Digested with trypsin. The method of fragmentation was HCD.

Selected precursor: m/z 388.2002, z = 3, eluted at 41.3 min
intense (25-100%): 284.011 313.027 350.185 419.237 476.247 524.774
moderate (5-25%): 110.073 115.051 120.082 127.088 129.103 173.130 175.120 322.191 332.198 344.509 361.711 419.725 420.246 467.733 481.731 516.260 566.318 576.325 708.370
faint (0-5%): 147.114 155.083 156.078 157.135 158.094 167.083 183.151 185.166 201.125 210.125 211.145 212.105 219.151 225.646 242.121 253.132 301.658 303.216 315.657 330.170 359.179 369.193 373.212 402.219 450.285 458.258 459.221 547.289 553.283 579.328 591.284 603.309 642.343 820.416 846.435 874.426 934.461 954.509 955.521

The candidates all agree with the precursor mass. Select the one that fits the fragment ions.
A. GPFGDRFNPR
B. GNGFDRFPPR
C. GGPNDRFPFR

GGPNDRFPFR, choice C. Ion types: b and y; matched: 4 for A, 2 for B and 10 for C.

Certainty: 0.99
Fragment matches: 175.120 y1 | 322.191 y2 | 210.125 y3 2+ | 566.318 y4 | 361.711 y5 2+ | 476.247 y7 2+ | 524.774 y8 2+ | 350.185 y8 3+ | 553.283 y9 2+ | 369.193 y9 3+ | 115.051 b2 | 212.105 b3 | 158.094 y1-NH3 | 402.219 y3-NH3 | 820.416 y6-NH3 | 934.461 y7-NH3 | 467.733 y7-NH3 2+ | 516.260 y8-NH3 2+ | 127.088 GP-CO internal | 155.083 GP internal | 120.082 Imm-F